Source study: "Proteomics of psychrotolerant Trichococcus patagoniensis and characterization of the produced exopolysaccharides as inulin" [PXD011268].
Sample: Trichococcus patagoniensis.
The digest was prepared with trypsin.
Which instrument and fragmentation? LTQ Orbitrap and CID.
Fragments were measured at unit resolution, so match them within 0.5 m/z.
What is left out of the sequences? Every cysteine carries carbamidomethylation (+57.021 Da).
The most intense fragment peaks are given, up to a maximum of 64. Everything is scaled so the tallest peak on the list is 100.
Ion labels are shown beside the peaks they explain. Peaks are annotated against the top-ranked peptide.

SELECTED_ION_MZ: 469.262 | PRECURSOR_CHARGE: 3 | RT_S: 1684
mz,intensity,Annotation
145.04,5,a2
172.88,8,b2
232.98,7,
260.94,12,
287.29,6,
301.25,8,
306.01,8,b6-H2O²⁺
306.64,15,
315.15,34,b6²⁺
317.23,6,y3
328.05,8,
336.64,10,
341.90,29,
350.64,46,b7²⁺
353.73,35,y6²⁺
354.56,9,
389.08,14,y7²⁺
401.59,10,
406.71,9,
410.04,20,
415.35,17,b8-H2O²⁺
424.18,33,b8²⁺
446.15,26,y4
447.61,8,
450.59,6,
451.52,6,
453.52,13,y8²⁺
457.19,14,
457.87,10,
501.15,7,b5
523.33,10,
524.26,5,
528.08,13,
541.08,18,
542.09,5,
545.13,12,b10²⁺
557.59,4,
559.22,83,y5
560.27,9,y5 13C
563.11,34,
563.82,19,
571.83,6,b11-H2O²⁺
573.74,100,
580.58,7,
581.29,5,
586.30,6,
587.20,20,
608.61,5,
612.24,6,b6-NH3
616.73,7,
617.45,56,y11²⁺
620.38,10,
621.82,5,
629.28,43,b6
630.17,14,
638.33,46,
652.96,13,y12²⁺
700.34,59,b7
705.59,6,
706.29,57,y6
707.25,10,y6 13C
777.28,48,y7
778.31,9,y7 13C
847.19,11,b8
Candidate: TAKEAQAFIEAVK - 0.99
Elemental formula: C63H104N16O20; Theoretical neutral mass: 1404.7613 Da; Matched intensity: 56%; Backbone bonds with an ion: 8 of 12; Protein: Triosephosphate isomerase (tpiA, A0A2T5IN60); Organism: Trichococcus patagoniensis; Measured neutral mass: 1404.764 Da